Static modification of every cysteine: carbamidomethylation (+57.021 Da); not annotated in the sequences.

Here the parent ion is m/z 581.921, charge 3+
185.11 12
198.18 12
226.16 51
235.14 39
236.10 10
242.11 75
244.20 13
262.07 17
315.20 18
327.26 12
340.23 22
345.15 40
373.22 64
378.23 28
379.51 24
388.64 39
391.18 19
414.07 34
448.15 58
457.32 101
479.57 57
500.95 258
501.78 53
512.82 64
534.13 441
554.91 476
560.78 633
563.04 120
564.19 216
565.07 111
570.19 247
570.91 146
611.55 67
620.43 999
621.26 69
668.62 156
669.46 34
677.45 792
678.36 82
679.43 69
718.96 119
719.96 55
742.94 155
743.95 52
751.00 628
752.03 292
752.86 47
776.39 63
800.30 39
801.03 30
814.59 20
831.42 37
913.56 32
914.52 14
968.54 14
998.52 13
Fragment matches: 242.11 is y2, 340.23 is y7(2+), 776.39 is y8, 388.64 is y8(2+), 913.56 is y9, 457.32 is y9(2+), 620.43 is y12(2+), 677.45 is y13(2+), 751.00 is y14(2+), 500.95 is y14(3+), 800.30 is y15(2+), 534.13 is y15(3+), 391.18 is b4, 831.42 is b8, 226.16 is b3-H2O, 373.22 is b4-H2O, 742.94 is b15-H2O(2+), 563.04 is y16(3+) or y11-H2O(2+), 668.62 is y13-H2O(2+) or y13-NH3(2+), 914.52 is y9 isotope
Best hit: GSVM[Oxidation]NPNDHPHGGGEGR[Label:13C(6)15N(4)] - firm, 99%
Modified residues: oxidation on M4 and a heavy SILAC label on R17; Elemental formula: C62[13C]6H104N22[15N]4O26S; Calculated mass: 1742.7418 Da; Intensity explained: 56%; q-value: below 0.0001

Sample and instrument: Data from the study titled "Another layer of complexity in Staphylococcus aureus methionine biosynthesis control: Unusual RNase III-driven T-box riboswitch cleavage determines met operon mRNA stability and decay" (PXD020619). Sample: Staphylococcus aureus subsp. aureus str. Newman. Digestion of the proteins employed trypsin. MS2 resolution: low (0.5 m/z tolerance).